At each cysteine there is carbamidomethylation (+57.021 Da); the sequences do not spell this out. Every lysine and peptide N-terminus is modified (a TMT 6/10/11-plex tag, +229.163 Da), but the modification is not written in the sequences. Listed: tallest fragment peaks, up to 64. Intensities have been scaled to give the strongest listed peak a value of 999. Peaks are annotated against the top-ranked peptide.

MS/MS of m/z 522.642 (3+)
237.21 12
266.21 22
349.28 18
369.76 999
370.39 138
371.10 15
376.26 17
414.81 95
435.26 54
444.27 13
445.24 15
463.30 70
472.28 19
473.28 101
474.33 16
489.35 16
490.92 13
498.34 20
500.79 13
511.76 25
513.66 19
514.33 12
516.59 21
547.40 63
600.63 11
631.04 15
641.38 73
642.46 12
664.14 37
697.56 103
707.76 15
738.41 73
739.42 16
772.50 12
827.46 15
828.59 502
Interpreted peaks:
y2 +PK: 473.28
y4 +PA: 641.38
y5 +P: 738.41
y5++: 369.76
y6++ +M: 435.26
b4: 697.56
b5 +M: 828.59
b5++: 414.81
b6++ +P: 463.30
b7++ +P: 511.76
b8++ +A: 547.40
precursor-H2O+++: 516.59
y2 isotope: 474.33
y4 isotope: 642.46
y5 isotope: 739.42
Sequence: EIPQMPPAPK 0.99
PTMs: only the fixed ones
Calculated mass: 1564.9053 Da
Matched intensity: 83%
From protein: V-type proton ATPase subunit H (PAPYR_4911, A0ABQ8UIR4)
Organism: Paratrimastix pyriformis
Residues whose order the peaks leave open: E1-Q4, P9-K10

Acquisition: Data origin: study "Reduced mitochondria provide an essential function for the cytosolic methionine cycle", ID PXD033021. Sampled organism(s): Paratrimastix pyriformis. Conditions of this sample: material: cells; tmt channels: differential centrifugation subcellular fractions (LOPIT). Proteolysis: trypsin. Which instrument and fragmentation? Orbitrap Fusion and CID. Fragment m/z values are accurate only to about 0.5.